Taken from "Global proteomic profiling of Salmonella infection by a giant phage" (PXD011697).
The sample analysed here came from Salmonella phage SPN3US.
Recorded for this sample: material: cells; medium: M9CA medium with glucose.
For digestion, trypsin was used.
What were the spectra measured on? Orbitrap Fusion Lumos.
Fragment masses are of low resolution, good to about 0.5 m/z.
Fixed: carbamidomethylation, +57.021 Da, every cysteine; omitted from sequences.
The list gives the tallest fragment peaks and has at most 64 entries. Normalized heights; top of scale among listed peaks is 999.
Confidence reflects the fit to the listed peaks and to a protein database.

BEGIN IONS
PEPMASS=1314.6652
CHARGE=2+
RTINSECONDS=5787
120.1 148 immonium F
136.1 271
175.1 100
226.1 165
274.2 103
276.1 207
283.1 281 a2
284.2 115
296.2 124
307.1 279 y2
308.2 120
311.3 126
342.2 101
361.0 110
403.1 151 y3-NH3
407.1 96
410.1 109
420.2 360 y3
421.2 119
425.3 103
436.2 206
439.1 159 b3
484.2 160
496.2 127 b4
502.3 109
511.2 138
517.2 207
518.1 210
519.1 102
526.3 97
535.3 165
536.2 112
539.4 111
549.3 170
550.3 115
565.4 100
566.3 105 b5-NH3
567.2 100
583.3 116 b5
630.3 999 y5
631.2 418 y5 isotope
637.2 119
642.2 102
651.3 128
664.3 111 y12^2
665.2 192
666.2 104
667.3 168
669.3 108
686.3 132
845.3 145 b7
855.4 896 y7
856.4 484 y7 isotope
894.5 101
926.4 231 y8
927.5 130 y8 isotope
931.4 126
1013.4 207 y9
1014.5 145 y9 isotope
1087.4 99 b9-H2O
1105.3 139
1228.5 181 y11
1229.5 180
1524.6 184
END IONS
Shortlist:
1. YFQGSFDFLPVVSQSAPQPILCK: 99%
Modifications: only the fixed ones
Share of listed intensity explained: 50%
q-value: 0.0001
Measured neutral mass: 2627.316 Da
Residues the ladder does not order: Y1-Q3, F6-D7, F8-V11, S13-Q14, P17-Q18, P19-I20, C22-K23